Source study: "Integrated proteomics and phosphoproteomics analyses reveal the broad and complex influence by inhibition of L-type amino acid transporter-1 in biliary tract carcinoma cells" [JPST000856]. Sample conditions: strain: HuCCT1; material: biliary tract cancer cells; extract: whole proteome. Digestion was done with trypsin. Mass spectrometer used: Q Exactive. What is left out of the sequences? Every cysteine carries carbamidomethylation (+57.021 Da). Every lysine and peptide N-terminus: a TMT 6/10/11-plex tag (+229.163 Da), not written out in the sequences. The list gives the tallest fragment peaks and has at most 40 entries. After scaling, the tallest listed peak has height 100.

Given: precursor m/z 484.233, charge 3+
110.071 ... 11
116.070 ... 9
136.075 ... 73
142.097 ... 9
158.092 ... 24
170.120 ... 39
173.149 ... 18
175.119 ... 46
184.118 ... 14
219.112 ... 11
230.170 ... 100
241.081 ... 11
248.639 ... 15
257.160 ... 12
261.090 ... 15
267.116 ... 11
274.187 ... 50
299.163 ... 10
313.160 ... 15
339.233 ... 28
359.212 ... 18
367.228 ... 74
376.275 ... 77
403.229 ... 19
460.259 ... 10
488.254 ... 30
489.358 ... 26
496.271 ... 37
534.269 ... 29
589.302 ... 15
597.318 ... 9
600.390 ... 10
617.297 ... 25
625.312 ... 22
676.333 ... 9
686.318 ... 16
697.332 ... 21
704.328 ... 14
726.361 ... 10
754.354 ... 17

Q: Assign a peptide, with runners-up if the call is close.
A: HEQ[Deamidated]EYMEVR
Est. probability: 0.99

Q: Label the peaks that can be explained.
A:
ion	m/z
imm(H)	110.071
imm(Y)	136.075
y1-NH3	158.092
y1	175.119
b1(2+)	184.118
cleaved tag	230.170
b2(2+)	248.639
y2-NH3	257.160
internal-ME	261.090
y2	274.187
b3(2+)	313.160
a1	339.233
b1	367.228
y3	403.229
b2	496.271
y4	534.269
a3	597.318
b3	625.312
y5	697.332
a4	726.361
b4	754.354